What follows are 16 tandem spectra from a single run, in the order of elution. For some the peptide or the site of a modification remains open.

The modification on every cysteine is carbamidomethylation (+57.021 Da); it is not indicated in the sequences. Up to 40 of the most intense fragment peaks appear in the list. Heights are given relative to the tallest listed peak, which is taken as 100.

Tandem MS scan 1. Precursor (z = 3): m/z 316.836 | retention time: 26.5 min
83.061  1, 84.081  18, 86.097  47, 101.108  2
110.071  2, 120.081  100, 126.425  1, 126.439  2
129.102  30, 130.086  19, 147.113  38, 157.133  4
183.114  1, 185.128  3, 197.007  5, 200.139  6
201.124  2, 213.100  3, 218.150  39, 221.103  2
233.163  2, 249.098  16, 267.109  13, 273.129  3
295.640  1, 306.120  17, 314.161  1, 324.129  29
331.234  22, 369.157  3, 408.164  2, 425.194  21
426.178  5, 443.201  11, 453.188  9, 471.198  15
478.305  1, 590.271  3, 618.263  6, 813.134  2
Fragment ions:
y1: 147.113
y2: 218.150
y3: 331.234
y4: 478.305
b2: 267.109
b3: 324.129
b4: 471.198
b5: 618.263
y1-18: 129.102
y1-17: 130.086
y2-18: 200.139
y2-17: 201.124
b2-18: 249.098
b3-18: 306.120
b4-18: 453.188
a4: 443.201
a5: 590.271
int. LA-28: 157.133
int. LA: 185.128
K-17 immonium: 84.081
L/I immonium: 86.097
K immonium: 101.108
H immonium: 110.071
F immonium: 120.081
Hits:
  EHGFFLAK: 99%
Mods: none; Calculated monoisotopic mass: 947.4865 Da; Matched intensity: 89%; Bonds covered: 6 of 7; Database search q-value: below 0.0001

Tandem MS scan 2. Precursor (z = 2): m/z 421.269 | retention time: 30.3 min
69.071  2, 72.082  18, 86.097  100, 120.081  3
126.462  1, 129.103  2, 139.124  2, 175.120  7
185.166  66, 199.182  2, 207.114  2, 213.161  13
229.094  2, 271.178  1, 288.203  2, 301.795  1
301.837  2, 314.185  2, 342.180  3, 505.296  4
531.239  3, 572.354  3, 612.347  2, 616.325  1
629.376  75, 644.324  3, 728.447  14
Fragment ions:
y1: 175.120
y2: 288.203
y5: 572.354
y6: 629.376
y7: 728.447
b2: 213.161
y2-17: 271.178
y6-17: 612.347
a2: 185.166
int. GGN: 229.094
int. GGNI: 342.180
V immonium: 72.082
L/I immonium: 86.097
Hits:
  IVGGNILR: 90%
Mods: none; Calculated monoisotopic mass: 840.5181 Da; Matched intensity: 90%; Bonds covered: 5 of 7; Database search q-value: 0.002; Source protein: Dipeptidase (SMACR_06589, A0A8S8ZTT7)

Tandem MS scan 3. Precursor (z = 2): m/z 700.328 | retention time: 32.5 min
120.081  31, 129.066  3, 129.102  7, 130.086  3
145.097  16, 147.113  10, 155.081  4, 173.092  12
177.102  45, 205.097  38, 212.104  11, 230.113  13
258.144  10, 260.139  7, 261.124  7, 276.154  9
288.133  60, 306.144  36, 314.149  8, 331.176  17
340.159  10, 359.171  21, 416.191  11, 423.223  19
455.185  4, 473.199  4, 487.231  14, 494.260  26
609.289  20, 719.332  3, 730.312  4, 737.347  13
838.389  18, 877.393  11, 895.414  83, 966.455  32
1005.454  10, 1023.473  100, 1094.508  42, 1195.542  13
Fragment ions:
y1: 147.113
y2: 276.154
y3: 423.223
y4: 494.260
y5: 609.289
y6: 737.347
y7: 838.389
y8: 895.414
y9: 966.455
y10: 1023.473
y11: 1094.508
b2: 205.097
b3: 306.144
y1-18: 129.102
y1-17: 130.086
y2-18: 258.144
y6-18: 719.332
y10-18: 1005.454
b3-18: 288.133
b4-18: 359.171
b5-18: 416.191
b6-18: 487.231
a2: 177.102
int. AG: 129.066
int. TA-28: 145.097
int. TA-18: 155.081
int. TA: 173.092
int. TQ-18: 212.104
int. TQ: 230.113
F immonium: 120.081
Hits:
  GFTAGAGTQDAFEK: 99%
Mods: none; Calculated monoisotopic mass: 1398.6416 Da; Matched intensity: 90%; Bonds covered: 12 of 13; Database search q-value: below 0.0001; Source protein: Peptidase M20 dimerisation domain-containing protein (SMACR_05132, A0A8S8ZRJ3)

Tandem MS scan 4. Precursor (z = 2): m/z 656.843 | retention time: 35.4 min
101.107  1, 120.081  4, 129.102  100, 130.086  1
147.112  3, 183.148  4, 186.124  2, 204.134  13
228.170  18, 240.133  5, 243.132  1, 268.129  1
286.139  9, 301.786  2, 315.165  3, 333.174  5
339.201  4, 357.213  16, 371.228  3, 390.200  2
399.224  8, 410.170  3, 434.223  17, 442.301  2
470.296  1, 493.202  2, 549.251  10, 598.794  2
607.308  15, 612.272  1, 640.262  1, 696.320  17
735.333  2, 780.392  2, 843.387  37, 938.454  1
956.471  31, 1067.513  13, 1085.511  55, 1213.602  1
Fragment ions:
y1: 147.112
y2: 204.134
y3: 333.174
y4: 434.223
y5: 549.251
y6: 696.320
y7: 843.387
y8: 956.471
y9: 1085.511
y10: 1213.602
y10^2: 607.308
b2: 228.170
b3: 357.213
b4: 470.296
y1-18: 129.102
y1-17: 130.086
y2-18: 186.124
y3-18: 315.165
y8-18: 938.454
y10-17^2: 598.794
b3-18: 339.201
a4: 442.301
int. EI: 243.132
int. KEI: 371.228
int. EIF: 390.200
int. FFD: 410.170
K immonium: 101.107
F immonium: 120.081
Hits:
  VKEIFFDTEGK: 99%
Mods: none; Calculated monoisotopic mass: 1311.6711 Da; Matched intensity: 88%; Bonds covered: 10 of 10; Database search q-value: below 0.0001; Source protein: Xylosidase/arabinosidase (SMACR_06817, A0A8S8ZLJ4)

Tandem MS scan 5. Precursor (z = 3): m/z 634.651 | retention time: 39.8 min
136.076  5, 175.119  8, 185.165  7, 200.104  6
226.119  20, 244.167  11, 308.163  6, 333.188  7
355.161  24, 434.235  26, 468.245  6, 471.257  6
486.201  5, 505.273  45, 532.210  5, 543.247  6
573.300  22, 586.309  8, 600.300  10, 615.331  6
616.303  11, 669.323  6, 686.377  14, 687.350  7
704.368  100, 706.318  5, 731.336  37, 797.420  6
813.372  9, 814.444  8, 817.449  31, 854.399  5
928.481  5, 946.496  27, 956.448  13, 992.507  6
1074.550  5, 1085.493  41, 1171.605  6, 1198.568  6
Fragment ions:
y1: 175.119
y3: 333.188
y4: 434.235
y5: 505.273
y7: 704.368
y8: 817.449
y9: 946.496
y10: 1074.550
y11: 1171.605
y11^2: 586.309
b5: 471.257
b6: 600.300
b7: 731.336
b9: 956.448
b10: 1085.493
b10^2: 543.247
b11: 1198.568
y6-17: 616.303
y6-18^2: 308.163
y7-17: 687.350
y9-18: 928.481
b4-17: 355.161
int. AQ: 200.104
int. PQ: 226.119
int. PQEI: 468.245
int. EMPQ: 486.201
Hits:
  AKDGVEMPQEIAQATSAR: 99%
Mods: none; Calculated monoisotopic mass: 1900.9313 Da; Matched intensity: 80%; Bonds covered: 11 of 17; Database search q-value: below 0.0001; Source protein: Phosphoribosylaminoimidazole-succinocarboxamide synthase (SMACR_02892, A0A8S8ZIL8)

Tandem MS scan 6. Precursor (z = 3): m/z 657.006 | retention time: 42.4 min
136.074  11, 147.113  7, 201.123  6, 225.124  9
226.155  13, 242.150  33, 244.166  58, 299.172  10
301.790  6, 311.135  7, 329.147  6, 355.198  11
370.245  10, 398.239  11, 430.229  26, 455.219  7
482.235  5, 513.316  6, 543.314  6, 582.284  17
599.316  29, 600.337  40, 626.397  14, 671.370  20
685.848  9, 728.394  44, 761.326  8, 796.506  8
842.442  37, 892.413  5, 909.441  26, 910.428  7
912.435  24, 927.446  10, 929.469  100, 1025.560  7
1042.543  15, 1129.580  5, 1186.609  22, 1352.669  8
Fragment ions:
y1: 147.113
y2: 244.166
y4: 430.229
y5: 543.314
y6: 600.337
y7: 671.370
y8: 728.394
y9: 842.442
y10: 929.469
y11: 1042.543
y12: 1129.580
y13: 1186.609
y15^2: 685.848
b2: 242.150
b3: 299.172
b4: 398.239
b6: 599.316
b10: 927.446
y2-18: 226.155
y3-18: 355.198
y10-17: 912.435
b2-17: 225.124
b6-17: 582.284
b10-18: 909.441
b10-17: 910.428
a4: 370.245
int. SL: 201.123
int. PSGS: 329.147
Hits:
  LQGVSNPSGSLSNGAGLGEPK: 99%
Mods: none; Calculated monoisotopic mass: 1967.9912 Da; Matched intensity: 87%; Bonds covered: 16 of 20; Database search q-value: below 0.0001; Source protein: Glucoamylase (SMACR_06215, A0A8S8ZMJ2)

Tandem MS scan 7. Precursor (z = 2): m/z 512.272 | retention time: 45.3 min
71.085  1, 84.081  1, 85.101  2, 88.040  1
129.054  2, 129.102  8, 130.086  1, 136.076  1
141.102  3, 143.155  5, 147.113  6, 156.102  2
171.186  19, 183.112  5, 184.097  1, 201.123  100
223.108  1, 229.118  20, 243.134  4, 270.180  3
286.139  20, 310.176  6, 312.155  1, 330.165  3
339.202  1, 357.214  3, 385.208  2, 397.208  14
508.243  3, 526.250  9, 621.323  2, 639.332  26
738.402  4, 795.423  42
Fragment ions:
y1: 147.113
y2: 310.176
y3: 397.208
y4: 526.250
y5: 639.332
y6: 738.402
y7: 795.423
b2: 229.118
b3: 286.139
b4: 385.208
y1-18: 129.102
y1-17: 130.086
y4-18: 508.243
y5-18: 621.323
a1: 88.040
a2: 201.123
a4: 357.214
int. IE: 243.134
int. LGV: 270.180
int. IES-18: 312.155
int. IES: 330.165
K-17 immonium: 84.081
Y immonium: 136.076
Hits:
  DLGVIESYK: 99%
Mods: none; Calculated monoisotopic mass: 1022.5284 Da; Matched intensity: 87%; Bonds covered: 7 of 8; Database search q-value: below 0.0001; Source protein: CCT-beta (SMACR_03648, A0A8S9A137)

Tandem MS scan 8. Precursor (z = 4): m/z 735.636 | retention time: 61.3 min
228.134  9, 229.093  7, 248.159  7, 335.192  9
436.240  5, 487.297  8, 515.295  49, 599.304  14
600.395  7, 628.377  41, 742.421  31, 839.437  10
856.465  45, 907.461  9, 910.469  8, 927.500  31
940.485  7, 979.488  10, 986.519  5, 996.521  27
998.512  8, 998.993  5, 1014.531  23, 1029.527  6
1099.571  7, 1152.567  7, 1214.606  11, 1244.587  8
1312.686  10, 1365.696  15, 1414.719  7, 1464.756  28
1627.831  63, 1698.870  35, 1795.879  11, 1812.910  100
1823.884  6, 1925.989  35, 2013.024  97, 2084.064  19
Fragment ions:
y2: 248.159
y3: 335.192
y4: 436.240
y5: 599.304
y10: 1152.567
y12: 1365.696
y13: 1464.756
y14: 1627.831
y15: 1698.870
y16: 1812.910
y17: 1925.989
y18: 2013.024
y19: 2084.064
b5: 515.295
b6: 628.377
b7: 742.421
b8: 856.465
b9: 927.500
b10: 1014.531
b13: 1312.686
y16-17: 1795.879
y18-17^2: 998.512
b8-17: 839.437
b9-17: 910.469
b10-18: 996.521
a5: 487.297
int. IN: 228.134
int. NN: 229.093
Hits:
  RGSTIINNASINAYVGRPDLLDYTSTK: 99%
Mods: none; Calculated monoisotopic mass: 2938.5148 Da; Matched intensity: 90%; Bonds covered: 16 of 26; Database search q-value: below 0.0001; Source protein: Oxidoreductase (SMACR_08481, A0A8S8ZJW1)

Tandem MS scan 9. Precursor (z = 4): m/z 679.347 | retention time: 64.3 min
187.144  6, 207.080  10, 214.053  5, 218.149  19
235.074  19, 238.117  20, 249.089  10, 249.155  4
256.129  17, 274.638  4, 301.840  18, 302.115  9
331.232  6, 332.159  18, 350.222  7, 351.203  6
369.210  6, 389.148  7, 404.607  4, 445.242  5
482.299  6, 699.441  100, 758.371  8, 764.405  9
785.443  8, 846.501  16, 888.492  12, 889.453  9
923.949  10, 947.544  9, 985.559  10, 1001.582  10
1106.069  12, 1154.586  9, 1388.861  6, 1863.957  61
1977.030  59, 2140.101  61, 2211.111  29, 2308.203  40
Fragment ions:
y2: 218.149
y3: 331.232
y7: 699.441
y7^2: 350.222
y8: 846.501
y9: 947.544
y16: 1863.957
y17: 1977.030
y18: 2140.101
y19: 2211.111
y19^2: 1106.069
y20: 2308.203
y20^2: 1154.586
b3-64: 256.129
b3-18: 302.115
b4-18: 389.148
int. M[Oxidation]S-28: 207.080
int. M[Oxidation]S: 235.074
int. TM[Oxidation]: 249.089
int. PAY: 332.159
int. PASI: 369.210
int. PAYL: 445.242
Hits:
  ATM[Oxidation]SPAYLSEFRPYHTFPASIIAK: 90%
Mods: oxidation on M3; Calculated monoisotopic mass: 2713.3574 Da; Matched intensity: 78%; Bonds covered: 10 of 23; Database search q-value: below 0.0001; Source protein: Glycine amidinotransferase, mitochondrial (SMACR_06919, A0A8S8ZS72)

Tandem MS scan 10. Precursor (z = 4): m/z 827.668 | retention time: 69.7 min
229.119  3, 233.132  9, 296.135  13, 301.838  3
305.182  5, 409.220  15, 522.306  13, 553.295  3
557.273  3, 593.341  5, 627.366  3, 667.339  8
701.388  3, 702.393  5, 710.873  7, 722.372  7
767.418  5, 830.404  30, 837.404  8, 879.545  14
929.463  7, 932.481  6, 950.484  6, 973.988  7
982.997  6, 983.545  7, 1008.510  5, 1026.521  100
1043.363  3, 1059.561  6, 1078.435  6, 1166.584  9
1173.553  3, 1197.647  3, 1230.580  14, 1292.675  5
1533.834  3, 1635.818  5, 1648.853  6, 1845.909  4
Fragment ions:
y3: 305.182
y5: 553.295
y6: 667.339
y7: 830.404
y8: 929.463
y9: 1026.521
y10: 1173.553
y11: 1230.580
b3: 296.135
b4: 409.220
b5: 522.306
b6: 593.341
b7: 722.372
b8: 837.404
b9: 950.484
b12: 1292.675
b13^2: 710.873
b14: 1533.834
b14^2: 767.418
b15: 1648.853
b17^2: 932.481
b18^2: 982.997
y11-64: 1166.584
b17-18: 1845.909
b18-18^2: 973.988
int. DL: 229.119
Hits:
  ASHLIAEDLKDVQIDSQTLGM[Oxidation]PVYNTFTGK: 99%
Mods: oxidation on M21; Calculated monoisotopic mass: 3306.6442 Da; Matched intensity: 80%; Bonds covered: 21 of 29; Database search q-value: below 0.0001; Source protein: Fatty acid synthase subunit beta (SMACR_00840, A0A8S8ZKQ6)

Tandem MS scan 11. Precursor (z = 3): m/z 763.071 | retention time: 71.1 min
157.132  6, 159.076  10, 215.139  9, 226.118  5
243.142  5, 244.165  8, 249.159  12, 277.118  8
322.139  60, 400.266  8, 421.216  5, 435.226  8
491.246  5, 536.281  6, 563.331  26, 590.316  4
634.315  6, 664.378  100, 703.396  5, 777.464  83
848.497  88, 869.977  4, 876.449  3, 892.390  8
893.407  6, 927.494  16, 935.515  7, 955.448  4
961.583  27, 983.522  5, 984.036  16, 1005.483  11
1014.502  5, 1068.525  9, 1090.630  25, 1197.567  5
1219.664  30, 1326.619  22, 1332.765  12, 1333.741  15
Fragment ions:
y2: 244.165
y3: 400.266
y4: 563.331
y5: 664.378
y6: 777.464
y7: 848.497
y8: 961.583
y9: 1090.630
y10: 1219.664
y11: 1332.765
y16^2: 983.522
b2: 159.076
b3: 322.139
b4: 435.226
b8: 955.448
b9: 1068.525
b10: 1197.567
b11: 1326.619
int. IT: 215.139
int. NK: 243.142
int. TYR: 421.216
Hits:
  TGYIDYNKLEELAITYRPK: 99%
Mods: none; Calculated monoisotopic mass: 2286.1896 Da; Matched intensity: 79%; Bonds covered: 13 of 18; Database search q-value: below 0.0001; Source protein: Serine hydroxymethyltransferase (SMACR_07643, A0A8S8ZYD5)

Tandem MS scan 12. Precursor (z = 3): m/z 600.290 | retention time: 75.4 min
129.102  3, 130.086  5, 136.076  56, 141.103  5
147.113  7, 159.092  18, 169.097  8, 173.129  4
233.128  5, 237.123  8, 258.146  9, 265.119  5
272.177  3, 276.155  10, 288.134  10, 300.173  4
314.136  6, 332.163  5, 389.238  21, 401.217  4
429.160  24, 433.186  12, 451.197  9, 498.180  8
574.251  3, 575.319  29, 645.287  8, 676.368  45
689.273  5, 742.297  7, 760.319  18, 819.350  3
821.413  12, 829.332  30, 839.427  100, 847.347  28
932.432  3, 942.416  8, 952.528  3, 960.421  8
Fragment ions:
y1: 147.113
y2: 276.155
y3: 389.238
y4: 575.319
y5: 676.368
y6: 839.427
y7: 952.528
b2: 169.097
b3: 332.163
b6: 645.287
b7: 760.319
b8: 847.347
b9: 960.421
y1-18: 129.102
y1-17: 130.086
y2-18: 258.146
y6-18: 821.413
b7-18: 742.297
b8-18: 829.332
b9-18: 942.416
a2: 141.103
a8: 819.350
a9: 932.432
int. YT-28: 237.123
int. YT: 265.119
int. WL-28: 272.177
int. TW: 288.134
int. WL: 300.173
int. PSE: 314.136
int. TWL: 401.217
int. PSED: 429.160
int. YTW-18: 433.186
int. YTW: 451.197
int. PYPSE: 574.251
int. PYPSED: 689.273
Y immonium: 136.076
W immonium: 159.092
Hits:
  APYPSEDSIYTWLEK: 99%
Mods: none; Calculated monoisotopic mass: 1797.8461 Da; Matched intensity: 97%; Bonds covered: 11 of 14; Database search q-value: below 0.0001; Source protein: Calcineurin-like phosphoesterase domain-containing protein (SMACR_01344, A0A8S8ZXE6)

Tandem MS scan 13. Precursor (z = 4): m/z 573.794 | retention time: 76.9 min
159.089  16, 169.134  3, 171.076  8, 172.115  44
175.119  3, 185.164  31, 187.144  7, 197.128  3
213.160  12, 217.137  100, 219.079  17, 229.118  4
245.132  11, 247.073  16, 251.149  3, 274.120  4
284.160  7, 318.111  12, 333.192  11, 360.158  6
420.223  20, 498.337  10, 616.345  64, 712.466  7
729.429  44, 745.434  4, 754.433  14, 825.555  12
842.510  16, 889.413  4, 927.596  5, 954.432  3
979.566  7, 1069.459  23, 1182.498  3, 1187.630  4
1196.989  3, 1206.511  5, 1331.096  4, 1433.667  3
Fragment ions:
y2: 333.192
y3: 420.223
y5: 616.345
y6: 729.429
y7: 842.510
y8: 979.566
b2: 245.132
b3: 360.158
a2: 217.137
int. PV-28: 169.134
int. PV: 197.128
int. DM-28: 219.079
int. ID: 229.118
int. DM: 247.073
int. HI: 251.149
int. SW: 274.120
int. PVS: 284.160
int. DMA: 318.111
W immonium: 159.089
Hits:
  MIDMALDHGSLEHILPVSWK: 90%
Mods: none; Calculated monoisotopic mass: 2291.1442 Da; Matched intensity: 63%; Bonds covered: 8 of 19; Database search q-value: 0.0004; Source protein: Nicotinate-nucleotide pyrophosphorylase [carboxylating] (SMACR_12623, A0A8S8ZML3)

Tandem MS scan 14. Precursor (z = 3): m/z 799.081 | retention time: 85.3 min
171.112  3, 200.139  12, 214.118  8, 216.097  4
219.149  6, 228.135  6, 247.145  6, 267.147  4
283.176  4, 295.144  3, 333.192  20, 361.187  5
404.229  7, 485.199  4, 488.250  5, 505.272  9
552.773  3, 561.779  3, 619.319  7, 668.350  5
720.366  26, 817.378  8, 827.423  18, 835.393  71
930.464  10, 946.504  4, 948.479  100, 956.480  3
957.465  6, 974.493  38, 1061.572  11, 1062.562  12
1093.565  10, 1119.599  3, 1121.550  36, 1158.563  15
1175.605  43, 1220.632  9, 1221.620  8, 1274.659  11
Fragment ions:
y2: 333.192
y3: 404.229
y4: 505.272
y5: 619.319
y6: 720.366
y7: 835.393
y8: 948.479
y9: 1061.572
y10: 1175.605
y11: 1274.659
b8: 827.423
b9: 974.493
b10: 1121.550
b11: 1220.632
y4-17: 488.250
y7-18: 817.378
y8-18: 930.464
b9-18: 956.480
b9-17: 957.465
b10-17^2: 552.773
a2: 171.112
a3: 228.135
a9: 946.504
a10: 1093.565
int. VN: 214.118
int. TN: 216.097
int. FV-28: 219.149
int. FV: 247.145
int. FF-28: 267.147
int. PGK: 283.176
int. FF: 295.144
int. FVN: 361.187
Hits:
  TPGKLTNDFFVNLLDTNTAWK: 99%
Mods: none; Calculated monoisotopic mass: 2394.2220 Da; Matched intensity: 89%; Bonds covered: 12 of 20; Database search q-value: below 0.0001; Source protein: Catalase-peroxidase (katG, A0A8S8ZXI8)

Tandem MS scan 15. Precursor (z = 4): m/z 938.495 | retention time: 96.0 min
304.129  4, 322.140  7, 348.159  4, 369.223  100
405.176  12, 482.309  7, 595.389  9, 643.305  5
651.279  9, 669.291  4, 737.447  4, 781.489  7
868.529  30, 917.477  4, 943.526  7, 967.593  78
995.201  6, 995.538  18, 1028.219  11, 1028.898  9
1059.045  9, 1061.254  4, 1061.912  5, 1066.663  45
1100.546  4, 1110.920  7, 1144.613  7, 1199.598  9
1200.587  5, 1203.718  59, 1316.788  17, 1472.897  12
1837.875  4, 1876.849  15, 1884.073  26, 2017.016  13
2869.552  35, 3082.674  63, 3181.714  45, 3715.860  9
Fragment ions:
y3: 369.223
y4: 482.309
y5: 595.389
y7: 781.489
y8: 868.529
y9: 967.593
y10: 1066.663
y11: 1203.718
y12: 1316.788
y14: 1472.897
y19: 1884.073
y28: 2869.552
y29^3: 995.201
y30: 3082.674
y30^3: 1028.219
y31: 3181.714
y31^3: 1061.254
b3: 322.140
b6: 669.291
b3-18: 304.129
b4-18: 405.176
b6-18: 651.279
int. TM[Oxidation]V: 348.159
y29^3+i: 995.538
Hits:
  GYTTM[Oxidation]VVNGFNRPSVLDGPAADGVIHVVSSVLIPPR: 90%
Mods: oxidation on M5; Calculated monoisotopic mass: 3749.9563 Da; Matched intensity: 84%; Bonds covered: 16 of 35; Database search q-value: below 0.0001; Source protein: FAS1 domain-containing protein (SMACR_01367, A0A8S8ZUV7)

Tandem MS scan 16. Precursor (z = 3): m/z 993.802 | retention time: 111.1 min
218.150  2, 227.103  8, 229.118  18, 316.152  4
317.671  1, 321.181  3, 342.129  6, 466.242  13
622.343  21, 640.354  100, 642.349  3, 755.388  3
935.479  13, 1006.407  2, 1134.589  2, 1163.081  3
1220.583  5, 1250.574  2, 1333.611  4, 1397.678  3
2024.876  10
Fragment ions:
y5: 640.354
y6: 755.388
b2: 229.118
b3: 316.152
y5-18: 622.343
y13-17: 1397.678
int. PE: 227.103
int. PED: 342.129
int. DPPR: 466.242
Hits:
  DLSPEDGETFDVFLFGGILGDDPPRDR: 60%

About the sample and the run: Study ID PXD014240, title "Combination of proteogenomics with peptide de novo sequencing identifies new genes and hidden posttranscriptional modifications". In terms of species, the sample is from Sordaria macrospora. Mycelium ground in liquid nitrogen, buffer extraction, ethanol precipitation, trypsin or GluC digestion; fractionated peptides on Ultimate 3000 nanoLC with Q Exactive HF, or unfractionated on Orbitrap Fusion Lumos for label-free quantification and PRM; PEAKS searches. Sample conditions: strain: R19027 (wild type); genotype: wild type; genome: PRJNA391581; material: mycelium; time: 7 days; medium: BMM liquid medium; method: trypsin digestion, pH 8. Peptides were produced with trypsin as the protease.